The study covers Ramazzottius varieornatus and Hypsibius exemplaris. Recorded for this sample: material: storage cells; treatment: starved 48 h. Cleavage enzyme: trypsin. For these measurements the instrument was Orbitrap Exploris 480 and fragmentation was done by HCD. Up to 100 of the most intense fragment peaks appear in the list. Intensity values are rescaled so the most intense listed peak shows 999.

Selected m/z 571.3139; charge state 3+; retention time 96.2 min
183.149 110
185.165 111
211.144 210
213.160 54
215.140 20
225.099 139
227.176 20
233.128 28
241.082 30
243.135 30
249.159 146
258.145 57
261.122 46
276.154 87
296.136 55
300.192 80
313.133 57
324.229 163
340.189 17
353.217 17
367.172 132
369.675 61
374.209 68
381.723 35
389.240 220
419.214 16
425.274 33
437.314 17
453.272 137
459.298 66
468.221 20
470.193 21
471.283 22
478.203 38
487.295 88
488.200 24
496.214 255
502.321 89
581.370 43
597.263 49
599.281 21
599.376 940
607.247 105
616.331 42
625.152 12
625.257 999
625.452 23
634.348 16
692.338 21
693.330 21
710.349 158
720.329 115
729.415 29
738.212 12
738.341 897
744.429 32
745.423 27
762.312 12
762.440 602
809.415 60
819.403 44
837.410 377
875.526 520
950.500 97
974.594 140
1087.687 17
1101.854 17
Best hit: HSAAEELVLYPLLEK (confidence 99%)
PTMs: none | Formula: C79H126N18O24 | Calculated monoisotopic mass: 1710.9192 Da | Precursor error: +0.4 ppm | Source protein: Hemerythrin-like domain-containing protein (RvY_05640-1, A0A1D1UVQ9) | Organism: Ramazzottius varieornatus | Order not fixed by the main ion series: H1-S2, E14-K15
Peak labels: 276.154 = y2+, 389.240 = y3+, 502.321 = y4+, 599.376 = y5+, 300.192 = y5++, 762.440 = y6+, 381.723 = y6++, 875.526 = y7+, 974.594 = y8+, 1087.687 = y9+, 744.429 = y13++, 225.099 = b2+, 296.136 = b3+, 367.172 = b4+, 496.214 = b5+, 625.257 = b6+, 313.133 = b6++, 738.341 = b7+, 369.675 = b7++, 837.410 = b8+, 419.214 = b8++, 950.500 = b9+, 258.145 = y2-H2O+, 581.370 = y5-H2O+, 478.203 = b5-H2O+, 607.247 = b6-H2O+, 720.329 = b7-H2O+, 819.403 = b8-H2O+, 468.221 = a5+, 597.263 = a6+, 710.349 = a7+, 809.415 = a8+, 183.149 = int. PL-CO, 185.165 = int. LV-CO, 211.144 = int. PL, 213.160 = int. LV, 215.140 = int. EL-CO, 227.176 = int. LL, 233.128 = int. YP-CO, 243.135 = int. EL, 261.122 = int. YP, 324.229 = int. PLL, 374.209 = int. LYP, 453.272 = int. PLLE, 487.295 = int. LYPL